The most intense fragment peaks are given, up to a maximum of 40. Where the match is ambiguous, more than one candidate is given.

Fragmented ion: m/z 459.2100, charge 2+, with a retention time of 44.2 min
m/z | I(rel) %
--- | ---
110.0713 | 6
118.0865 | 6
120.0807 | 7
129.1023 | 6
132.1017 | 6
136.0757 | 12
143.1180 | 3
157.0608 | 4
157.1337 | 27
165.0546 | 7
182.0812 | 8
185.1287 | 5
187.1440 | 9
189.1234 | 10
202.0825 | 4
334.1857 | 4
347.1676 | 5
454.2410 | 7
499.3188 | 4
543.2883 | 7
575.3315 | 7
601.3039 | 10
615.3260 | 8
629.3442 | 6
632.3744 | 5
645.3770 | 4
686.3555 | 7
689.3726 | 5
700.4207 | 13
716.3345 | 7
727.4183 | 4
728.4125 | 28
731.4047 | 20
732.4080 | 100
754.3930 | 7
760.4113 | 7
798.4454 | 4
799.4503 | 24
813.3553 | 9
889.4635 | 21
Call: NSDFGHQL
Assignment confidence: 90%
Theoretical neutral mass: 916.4039 Da | Error: +1.7 ppm | Bonds covered: 4 of 7 | Protein match: Zinc finger protein 800 (ZNF800, Q2TB10) | Position in protein: 223-230 | Observed mass: 916.405 Da | Stretches of unproven order: N1-S2, G5-Q7
Matched peaks:
  110.0713 imm(H)
  120.0807 imm(F)
  132.1017 y1+
  202.0825 b2+
  454.2410 y4+
  601.3039 y5+
  716.3345 y6+

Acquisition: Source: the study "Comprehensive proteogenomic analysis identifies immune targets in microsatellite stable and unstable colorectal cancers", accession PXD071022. In terms of species, the sample is from Homo sapiens. Recorded for this sample: material: primary tumor tissue (colon); clinical group: colorectal adenocarcinoma; extract: HLA class I peptides (W6/32 immunoprecipitation). No protease digestion was performed before the peptides were measured. Acquisition was done on Orbitrap Ascend.